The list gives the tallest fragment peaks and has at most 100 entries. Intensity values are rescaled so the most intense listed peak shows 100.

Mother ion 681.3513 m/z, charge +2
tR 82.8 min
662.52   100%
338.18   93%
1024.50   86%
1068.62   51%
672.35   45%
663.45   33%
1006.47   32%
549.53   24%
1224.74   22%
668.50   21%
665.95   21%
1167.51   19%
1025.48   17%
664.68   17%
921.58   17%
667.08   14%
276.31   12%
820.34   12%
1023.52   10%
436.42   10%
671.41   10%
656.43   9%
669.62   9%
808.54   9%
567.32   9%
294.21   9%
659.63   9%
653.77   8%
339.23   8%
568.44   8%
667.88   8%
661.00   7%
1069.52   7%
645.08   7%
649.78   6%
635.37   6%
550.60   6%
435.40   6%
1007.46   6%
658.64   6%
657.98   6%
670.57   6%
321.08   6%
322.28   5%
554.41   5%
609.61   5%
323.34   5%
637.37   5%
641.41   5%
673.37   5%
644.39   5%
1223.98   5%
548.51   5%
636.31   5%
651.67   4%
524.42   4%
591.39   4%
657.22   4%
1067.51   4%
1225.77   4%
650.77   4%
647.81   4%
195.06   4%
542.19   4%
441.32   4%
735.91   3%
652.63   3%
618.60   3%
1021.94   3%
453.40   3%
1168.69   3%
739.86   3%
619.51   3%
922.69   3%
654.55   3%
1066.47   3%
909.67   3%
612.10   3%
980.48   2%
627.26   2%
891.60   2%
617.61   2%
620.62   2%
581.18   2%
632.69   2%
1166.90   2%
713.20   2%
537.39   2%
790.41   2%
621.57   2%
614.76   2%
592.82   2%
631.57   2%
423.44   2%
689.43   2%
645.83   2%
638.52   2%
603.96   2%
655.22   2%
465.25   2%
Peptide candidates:
  HGVFTFLTDYR[Label:13C(6)] (confident)
Mods: a heavy SILAC label on R11
Chemical formula: C58[13C]6H90N16O17
Calculated mass: 1360.6871 Da
Precursor mass error: +0.7 ppm
Explained intensity: 21%
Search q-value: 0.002
Species: Saccharomyces cerevisiae
Fragment ions:
- b2, 195.06
- b3-H2O, 276.31
- b3, 294.21
- b5-H2O, 524.42
- y5-NH3, 656.43
- b6-H2O, 671.41
- p-H2O++, 672.35
- b6, 689.43
- y6, 820.34
- y7, 921.58
- y7 isotope, 922.69
- y8, 1068.62
- y8 isotope, 1069.52
- y10, 1224.74
- y10 isotope, 1225.77

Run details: Sample: Saccharomyces cerevisiae. The sample: material: mother cells; treatment: alpha-factor synchronization; time: one cell cycle after G1 release; fraction: fraction 13. Proteins were cut into peptides with trypsin. What were the spectra measured on? LTQ Orbitrap. Low-resolution MS/MS; allow 0.5 m/z on fragment masses.